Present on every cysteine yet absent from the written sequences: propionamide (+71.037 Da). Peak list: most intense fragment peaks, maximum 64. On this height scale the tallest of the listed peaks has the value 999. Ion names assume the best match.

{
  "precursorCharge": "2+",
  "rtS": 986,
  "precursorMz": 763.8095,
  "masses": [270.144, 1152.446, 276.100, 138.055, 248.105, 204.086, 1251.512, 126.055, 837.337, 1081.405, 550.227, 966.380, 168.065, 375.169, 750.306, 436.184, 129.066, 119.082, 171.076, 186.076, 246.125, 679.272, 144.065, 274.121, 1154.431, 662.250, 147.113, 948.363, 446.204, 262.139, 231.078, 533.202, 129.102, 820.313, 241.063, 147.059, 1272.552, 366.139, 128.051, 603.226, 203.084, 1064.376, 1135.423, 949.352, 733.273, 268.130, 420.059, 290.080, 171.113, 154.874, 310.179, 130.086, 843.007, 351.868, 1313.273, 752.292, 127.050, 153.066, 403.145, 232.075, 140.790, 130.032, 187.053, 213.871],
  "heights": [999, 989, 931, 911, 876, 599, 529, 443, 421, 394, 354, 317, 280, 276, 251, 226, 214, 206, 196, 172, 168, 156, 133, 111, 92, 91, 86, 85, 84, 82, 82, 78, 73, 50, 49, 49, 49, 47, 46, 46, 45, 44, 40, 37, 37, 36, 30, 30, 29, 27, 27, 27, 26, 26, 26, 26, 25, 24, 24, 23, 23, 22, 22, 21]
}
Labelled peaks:
| m/z | ion |
|---|---|
| 147.113 | y1 |
| 262.139 | y2 |
| 436.184 | y3 |
| 550.227 | y4 |
| 679.272 | y5 |
| 750.306 | y6 |
| 837.337 | y7 |
| 966.380 | y8 |
| 1081.405 | y9 |
| 1152.446 | y10 |
| 1251.512 | y11 |
| 276.100 | b2 |
| 375.169 | b3 |
| 446.204 | b4 |
| 129.102 | y1-18 |
| 130.086 | y1-17 |
| 533.202 | y4-17 |
| 733.273 | y6-17 |
| 820.313 | y7-17 |
| 948.363 | y8-18 |
| 949.352 | y8-17 |
| 1064.376 | y9-17 |
| 1135.423 | y10-17 |
| 248.105 | a2 |
| 171.113 | int VA |
| 246.125 | int CV-28 |
| 274.121 | int CV |
| 290.080 | int CD |
| 403.145 | int ADES |
Suggested sequence: TCVADESAENCDK [confident, 99%]
Matched intensity: 57% | Bond coverage: 11 of 12 | Species: Homo sapiens | Neutral mass: 1525.604 Da

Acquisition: Source species: Homo sapiens. Experimental condition: material: brain tissue, Brodmann area 39; extract: sarkosyl-insoluble fraction; clinical group: corticobasal degeneration. The protein sample was treated with trypsin for digestion. Recorded with HCD fragmentation (instrument: Q Exactive HF).